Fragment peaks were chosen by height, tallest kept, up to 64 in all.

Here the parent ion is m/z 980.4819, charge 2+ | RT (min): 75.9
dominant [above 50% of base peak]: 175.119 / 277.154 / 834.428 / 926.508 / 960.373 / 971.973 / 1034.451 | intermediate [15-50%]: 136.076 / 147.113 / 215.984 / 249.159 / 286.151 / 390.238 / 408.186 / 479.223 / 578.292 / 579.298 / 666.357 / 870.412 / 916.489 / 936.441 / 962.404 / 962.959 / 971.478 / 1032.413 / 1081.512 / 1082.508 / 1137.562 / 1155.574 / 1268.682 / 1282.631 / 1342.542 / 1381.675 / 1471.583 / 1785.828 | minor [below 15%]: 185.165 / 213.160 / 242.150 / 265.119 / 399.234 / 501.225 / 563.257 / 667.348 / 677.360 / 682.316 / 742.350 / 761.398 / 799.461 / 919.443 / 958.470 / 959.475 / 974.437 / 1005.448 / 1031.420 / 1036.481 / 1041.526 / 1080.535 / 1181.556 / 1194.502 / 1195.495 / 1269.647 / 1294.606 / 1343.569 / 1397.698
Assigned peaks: y1 +R at 175.119 | y5 at 666.357 | y7 +FI at 926.508 | y8 +D at 1041.526 | y9 +N at 1155.574 | y9²⁺ at 578.292 | y11 +EL at 1397.698 | y14²⁺ +GGR at 834.428 | b5 at 563.257 | b9 at 1034.451 | b11 +FI at 1294.606 | b15 at 1785.828 | y2-NH3 at 286.151 | y3-NH3 at 399.234 | y9-H2O at 1137.562 | b12-H2O²⁺ at 682.316 | a2 at 265.119 | parent-H2O²⁺ at 971.478 | parent-NH3²⁺ at 971.973 | int. LQ at 242.150 | int. YL-CO at 249.159 | int. YL at 277.154 | imm. Y at 136.076
Proposed peptide: YEGGRELNDFISYLQR (confidence 0.99)
Theoretical neutral mass: 1958.9486 Da
Precursor mass error: +0.3 ppm
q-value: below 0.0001
Order not fixed by the main ion series: Y1-E2, G3-R5, E6-L7, F10-I11, S12-Q15

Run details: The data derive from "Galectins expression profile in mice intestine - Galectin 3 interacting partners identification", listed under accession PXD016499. Derived from Mus musculus. The sample: strain: C57BL/6; material: jejunum enterocytes. Protease for the digest: trypsin. Tandem mass spectra were obtained by HCD.